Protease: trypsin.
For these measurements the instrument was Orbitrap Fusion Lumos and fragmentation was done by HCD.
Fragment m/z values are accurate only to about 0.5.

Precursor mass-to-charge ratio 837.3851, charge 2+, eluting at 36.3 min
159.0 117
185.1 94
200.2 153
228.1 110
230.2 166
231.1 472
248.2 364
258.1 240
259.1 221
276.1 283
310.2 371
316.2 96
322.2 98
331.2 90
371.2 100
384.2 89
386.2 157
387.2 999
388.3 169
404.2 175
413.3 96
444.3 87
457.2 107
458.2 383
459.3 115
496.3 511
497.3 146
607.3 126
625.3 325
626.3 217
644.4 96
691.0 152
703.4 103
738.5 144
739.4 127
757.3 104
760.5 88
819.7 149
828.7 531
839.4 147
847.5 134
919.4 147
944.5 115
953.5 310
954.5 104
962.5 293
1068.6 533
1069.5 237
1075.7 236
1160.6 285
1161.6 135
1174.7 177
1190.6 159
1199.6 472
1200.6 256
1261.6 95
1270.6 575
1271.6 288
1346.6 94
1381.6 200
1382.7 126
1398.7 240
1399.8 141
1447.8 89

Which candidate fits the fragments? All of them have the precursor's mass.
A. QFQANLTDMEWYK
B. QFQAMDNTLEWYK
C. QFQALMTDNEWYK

Answer: B

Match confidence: 99%
Assigned peaks: 159.0 (imm(W)); 248.2 (a2); 258.1 (b2-18); 276.1 (b2); 310.2 (y2); 386.2 (b3-18); 387.2 (b3-17); 388.3 (b3-17 M+1); 404.2 (b3); 457.2 (b4-18); 458.2 (b4-17); 459.3 (b4-17 M+1); 496.3 (y3); 497.3 (y3 M+1); 607.3 (y4-18); 625.3 (y4); 738.5 (y5); 828.7 (prec-18^2); 839.4 (y6); 919.4 (b8-17); 953.5 (y7); 954.5 (y7 M+1); 1068.6 (y8); 1069.5 (y8 M+1); 1160.6 (b10-18); 1199.6 (y9); 1200.6 (y9 M+1); 1270.6 (y10); 1271.6 (y10 M+1); 1346.6 (b11-18); 1381.6 (y11-17); 1382.7 (y11-17 M+1); 1398.7 (y11); 1399.8 (y11 M+1)